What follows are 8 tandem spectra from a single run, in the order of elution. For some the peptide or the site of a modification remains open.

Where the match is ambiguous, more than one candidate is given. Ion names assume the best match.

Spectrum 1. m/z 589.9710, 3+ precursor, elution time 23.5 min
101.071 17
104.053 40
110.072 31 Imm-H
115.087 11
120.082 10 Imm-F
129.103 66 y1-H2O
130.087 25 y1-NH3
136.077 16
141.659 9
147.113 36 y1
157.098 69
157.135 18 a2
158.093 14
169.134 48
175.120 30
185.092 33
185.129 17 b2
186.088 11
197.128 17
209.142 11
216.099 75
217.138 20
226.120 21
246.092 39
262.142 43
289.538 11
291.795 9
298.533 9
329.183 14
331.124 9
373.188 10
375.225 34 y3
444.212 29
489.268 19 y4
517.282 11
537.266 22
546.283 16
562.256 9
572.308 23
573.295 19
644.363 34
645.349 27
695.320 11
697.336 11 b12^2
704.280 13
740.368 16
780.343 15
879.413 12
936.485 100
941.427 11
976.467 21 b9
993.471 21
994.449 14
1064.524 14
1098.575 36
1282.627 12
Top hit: AIAGHLVEFFRNEVK plus a calcium ion in place of two protons (+37.947 Da), site not determined
Match confidence: uncertain
Next best: none

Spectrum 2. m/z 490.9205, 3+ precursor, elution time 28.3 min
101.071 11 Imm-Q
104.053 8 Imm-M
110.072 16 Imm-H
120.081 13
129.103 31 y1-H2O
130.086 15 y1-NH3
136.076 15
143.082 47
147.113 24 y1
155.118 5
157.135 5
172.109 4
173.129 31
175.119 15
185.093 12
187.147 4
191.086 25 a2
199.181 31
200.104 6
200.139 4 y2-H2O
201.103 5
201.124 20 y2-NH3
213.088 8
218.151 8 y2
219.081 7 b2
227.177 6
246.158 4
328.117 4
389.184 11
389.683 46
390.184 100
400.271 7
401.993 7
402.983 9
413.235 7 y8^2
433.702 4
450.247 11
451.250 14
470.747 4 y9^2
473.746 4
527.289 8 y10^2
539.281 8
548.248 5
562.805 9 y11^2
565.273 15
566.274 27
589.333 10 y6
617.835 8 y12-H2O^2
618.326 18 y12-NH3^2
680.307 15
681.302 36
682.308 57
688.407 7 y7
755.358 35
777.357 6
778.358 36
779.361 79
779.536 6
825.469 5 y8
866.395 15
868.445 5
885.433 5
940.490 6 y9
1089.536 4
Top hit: SMQAIDHVVNSAAK
Match confidence: secure
Next best: none
Mods: none
Protein's organism: Saccharomyces cerevisiae
Termini: one end was not made by the enzyme
Order taken from the database: S1-M2, V9-A12

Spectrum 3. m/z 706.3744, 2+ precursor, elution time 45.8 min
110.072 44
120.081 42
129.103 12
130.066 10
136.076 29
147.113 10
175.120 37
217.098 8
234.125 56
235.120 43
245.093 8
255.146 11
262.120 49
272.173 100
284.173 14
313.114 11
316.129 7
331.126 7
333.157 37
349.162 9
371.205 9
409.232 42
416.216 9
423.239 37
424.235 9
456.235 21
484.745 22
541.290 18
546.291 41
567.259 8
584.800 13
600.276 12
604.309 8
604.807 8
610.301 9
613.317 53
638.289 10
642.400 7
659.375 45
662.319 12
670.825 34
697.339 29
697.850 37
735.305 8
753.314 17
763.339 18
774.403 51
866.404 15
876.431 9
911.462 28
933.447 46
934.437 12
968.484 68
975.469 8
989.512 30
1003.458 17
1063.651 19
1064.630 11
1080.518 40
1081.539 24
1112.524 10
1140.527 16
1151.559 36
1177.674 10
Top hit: unknown

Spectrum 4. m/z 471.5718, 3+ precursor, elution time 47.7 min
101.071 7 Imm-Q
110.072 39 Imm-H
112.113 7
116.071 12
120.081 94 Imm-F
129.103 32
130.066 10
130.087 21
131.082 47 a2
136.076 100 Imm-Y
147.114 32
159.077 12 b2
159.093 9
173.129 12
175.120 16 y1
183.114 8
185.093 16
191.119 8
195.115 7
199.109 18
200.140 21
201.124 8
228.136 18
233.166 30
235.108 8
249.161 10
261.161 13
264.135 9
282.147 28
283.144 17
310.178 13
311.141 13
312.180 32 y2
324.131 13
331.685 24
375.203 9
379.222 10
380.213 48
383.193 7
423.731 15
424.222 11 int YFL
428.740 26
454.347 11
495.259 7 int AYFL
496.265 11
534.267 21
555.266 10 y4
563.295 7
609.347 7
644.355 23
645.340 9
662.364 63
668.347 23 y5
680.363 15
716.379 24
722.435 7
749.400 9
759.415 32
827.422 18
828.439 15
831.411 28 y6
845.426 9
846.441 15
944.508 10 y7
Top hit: SAYFLYLQDHR
Match confidence: probable
Next best: none
Mods: none
Protein's organism: Saccharomyces cerevisiae
Termini: one end was not made by the enzyme
Order taken from the database: S1-A2, Y3-F4, Q8-D9

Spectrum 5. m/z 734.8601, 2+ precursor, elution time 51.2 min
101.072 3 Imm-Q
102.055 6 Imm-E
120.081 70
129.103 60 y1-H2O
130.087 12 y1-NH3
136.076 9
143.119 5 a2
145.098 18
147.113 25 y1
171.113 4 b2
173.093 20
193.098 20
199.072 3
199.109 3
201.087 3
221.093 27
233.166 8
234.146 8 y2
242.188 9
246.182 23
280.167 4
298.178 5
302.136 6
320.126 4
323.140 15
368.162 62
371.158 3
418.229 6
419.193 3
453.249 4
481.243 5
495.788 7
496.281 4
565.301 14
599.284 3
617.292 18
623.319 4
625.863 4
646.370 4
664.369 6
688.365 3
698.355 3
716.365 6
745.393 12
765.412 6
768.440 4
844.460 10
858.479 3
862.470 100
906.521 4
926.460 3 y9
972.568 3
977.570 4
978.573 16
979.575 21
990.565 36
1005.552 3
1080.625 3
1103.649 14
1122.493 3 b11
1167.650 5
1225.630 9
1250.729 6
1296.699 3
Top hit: GLEGWGETAAQLSK + a sodium ion in place of a proton (+21.982 Da) (site open)
Match confidence: uncertain
Next best: none

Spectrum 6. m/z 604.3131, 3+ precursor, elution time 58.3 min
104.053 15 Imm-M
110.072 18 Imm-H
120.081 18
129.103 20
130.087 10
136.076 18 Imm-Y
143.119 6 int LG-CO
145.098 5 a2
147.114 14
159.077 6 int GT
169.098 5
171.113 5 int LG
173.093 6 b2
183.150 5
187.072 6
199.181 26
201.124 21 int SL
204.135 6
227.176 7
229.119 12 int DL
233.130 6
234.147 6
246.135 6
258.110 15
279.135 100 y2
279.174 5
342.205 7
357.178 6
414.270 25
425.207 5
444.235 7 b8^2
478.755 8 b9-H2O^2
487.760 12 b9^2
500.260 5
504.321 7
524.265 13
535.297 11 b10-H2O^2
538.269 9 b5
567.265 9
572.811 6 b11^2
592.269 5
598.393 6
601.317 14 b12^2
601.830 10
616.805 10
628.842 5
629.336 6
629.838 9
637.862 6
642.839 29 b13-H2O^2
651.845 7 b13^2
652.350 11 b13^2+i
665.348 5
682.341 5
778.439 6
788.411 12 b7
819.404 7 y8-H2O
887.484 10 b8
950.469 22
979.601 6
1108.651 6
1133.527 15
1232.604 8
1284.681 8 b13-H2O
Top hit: TALHDLHVSLGGTMVPY
Match confidence: secure
Next best: none
Mods: none
Protein's organism: Saccharomyces cerevisiae
Termini: one end was not made by the enzyme
Order taken from the database: T1-A2, L3-D5, L6-H7, L10-G11, M14-V15, P16-Y17

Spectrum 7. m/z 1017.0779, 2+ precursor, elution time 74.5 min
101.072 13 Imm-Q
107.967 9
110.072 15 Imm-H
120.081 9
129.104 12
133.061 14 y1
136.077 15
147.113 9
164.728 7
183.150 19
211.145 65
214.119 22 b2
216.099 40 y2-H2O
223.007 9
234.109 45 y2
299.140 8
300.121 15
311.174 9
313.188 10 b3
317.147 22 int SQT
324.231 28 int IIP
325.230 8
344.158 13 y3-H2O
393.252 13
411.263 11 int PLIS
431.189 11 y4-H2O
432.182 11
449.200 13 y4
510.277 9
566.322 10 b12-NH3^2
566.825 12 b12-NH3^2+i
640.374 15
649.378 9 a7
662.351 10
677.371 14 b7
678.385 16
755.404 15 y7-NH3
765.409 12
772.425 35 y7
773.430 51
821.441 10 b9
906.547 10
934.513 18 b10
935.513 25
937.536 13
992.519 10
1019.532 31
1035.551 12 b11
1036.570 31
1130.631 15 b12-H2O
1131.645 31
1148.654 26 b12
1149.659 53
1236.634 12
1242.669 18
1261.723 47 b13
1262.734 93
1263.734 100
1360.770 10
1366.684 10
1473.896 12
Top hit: VNVIGGHSGITIIPLISQTN
Match confidence: secure
Next best: none
Mods: none
Protein's organism: Saccharomyces cerevisiae
Termini: one end was not made by the enzyme
Order taken from the database: V1-N2, I4-H7, S8-G9, P14-I16, S17-Q18

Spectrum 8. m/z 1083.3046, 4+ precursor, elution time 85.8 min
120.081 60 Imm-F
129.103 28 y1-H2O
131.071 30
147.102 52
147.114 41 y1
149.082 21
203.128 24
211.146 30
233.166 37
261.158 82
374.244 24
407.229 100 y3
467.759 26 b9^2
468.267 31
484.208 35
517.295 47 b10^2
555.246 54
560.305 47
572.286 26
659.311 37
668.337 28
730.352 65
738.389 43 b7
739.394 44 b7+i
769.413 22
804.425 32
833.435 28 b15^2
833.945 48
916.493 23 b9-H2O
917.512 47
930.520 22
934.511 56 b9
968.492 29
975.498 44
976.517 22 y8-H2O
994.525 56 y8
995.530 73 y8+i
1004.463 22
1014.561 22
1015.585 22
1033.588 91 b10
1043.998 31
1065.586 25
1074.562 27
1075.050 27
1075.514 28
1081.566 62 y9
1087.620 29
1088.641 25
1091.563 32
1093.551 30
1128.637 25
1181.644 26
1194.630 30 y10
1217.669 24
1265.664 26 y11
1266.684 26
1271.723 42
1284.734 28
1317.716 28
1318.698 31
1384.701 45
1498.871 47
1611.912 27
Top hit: AAIRDPNPVVFLENELLYGESFEISEEALSPEFTLPYK via the M+3 peak
Match confidence: probable
Next best: none
Mods: none
Protein's organism: Saccharomyces cerevisiae
Order taken from the database: A1-N7, P8-V9, F11-E15, L16-E27, P31-L35, P36-Y37

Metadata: Sample species: Saccharomyces cerevisiae. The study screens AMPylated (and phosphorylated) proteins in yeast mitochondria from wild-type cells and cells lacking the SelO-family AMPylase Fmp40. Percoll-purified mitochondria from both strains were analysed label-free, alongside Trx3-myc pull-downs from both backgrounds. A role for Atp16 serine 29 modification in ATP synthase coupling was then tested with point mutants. Recorded for this sample: material: mitochondria; genotype: wild type; method: Orbitrap Exploris 480, DDA positive mode. Enzyme: trypsin. Fragment ions were generated by HCD.